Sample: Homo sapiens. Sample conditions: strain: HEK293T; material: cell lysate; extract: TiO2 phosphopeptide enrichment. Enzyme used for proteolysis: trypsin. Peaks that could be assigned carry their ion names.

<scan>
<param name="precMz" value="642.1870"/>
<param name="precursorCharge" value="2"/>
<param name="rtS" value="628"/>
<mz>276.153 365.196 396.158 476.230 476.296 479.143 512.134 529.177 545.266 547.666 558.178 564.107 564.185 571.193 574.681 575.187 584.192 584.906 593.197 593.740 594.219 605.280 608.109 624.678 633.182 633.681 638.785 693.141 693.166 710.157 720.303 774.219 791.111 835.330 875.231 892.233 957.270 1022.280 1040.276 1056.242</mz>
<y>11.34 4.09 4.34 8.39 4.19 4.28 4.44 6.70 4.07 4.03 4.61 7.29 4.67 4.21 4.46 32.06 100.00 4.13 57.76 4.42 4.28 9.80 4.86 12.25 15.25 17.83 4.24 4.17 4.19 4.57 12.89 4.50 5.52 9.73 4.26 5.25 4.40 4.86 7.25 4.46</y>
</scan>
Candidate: no confident match